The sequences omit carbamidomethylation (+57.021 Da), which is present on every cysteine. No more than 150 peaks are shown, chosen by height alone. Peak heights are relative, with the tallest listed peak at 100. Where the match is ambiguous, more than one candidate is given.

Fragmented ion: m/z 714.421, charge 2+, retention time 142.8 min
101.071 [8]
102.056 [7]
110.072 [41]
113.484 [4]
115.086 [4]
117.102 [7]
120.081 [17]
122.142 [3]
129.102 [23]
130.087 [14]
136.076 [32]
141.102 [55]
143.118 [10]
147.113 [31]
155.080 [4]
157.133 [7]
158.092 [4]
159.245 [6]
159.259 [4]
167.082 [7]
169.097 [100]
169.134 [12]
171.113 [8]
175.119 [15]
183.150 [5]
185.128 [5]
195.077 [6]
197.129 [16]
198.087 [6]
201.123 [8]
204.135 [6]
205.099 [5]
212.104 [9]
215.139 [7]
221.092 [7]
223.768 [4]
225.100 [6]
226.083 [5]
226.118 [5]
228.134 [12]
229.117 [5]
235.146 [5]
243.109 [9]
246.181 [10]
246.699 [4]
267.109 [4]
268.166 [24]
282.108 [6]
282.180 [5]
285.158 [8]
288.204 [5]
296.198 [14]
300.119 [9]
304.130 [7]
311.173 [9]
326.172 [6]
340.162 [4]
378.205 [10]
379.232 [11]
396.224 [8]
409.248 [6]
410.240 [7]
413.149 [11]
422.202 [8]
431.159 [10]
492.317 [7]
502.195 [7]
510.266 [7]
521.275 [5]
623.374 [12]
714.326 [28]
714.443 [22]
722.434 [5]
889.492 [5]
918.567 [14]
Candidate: PAVQNPVVTLYVK (very high, 99%)
Calculated monoisotopic mass: 1426.8184 Da
Explained intensity: 56%
Cleavages seen: 8 of 12
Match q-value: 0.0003
Species: Chlamydomonas reinhardtii
Precursor neutral mass: 1426.827 Da
Peptide ends: one end was not made by the enzyme
Peak labels:
b2: 169.097
a2: 141.102
Imm-Y: 136.076
y1: 147.113
b3: 268.166
y1-H2O: 129.102
int. PV: 197.129
y8: 918.567
y1-NH3: 130.087
int. PVV: 296.198
int. PV-CO: 169.134
int. VQ: 228.134
y5: 623.374
int. AV-CO: 143.118
int. TLY: 378.205
y2: 246.181
int. NP: 212.104
int. NPV: 311.173
int. QN: 243.109
int. VT: 201.123
b4: 396.224
int. AV: 171.113
Imm-Q: 101.071
b5: 510.266
int. NPVV: 410.240
int. TL: 215.139
y3: 409.248
int. QNP: 340.162

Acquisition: Taxon: Chlamydomonas reinhardtii. Experimental condition: strain: M32; genotype: wild type; material: isolated cilia. The proteins were cleaved with trypsin. Instrument: Q Exactive HF, HCD.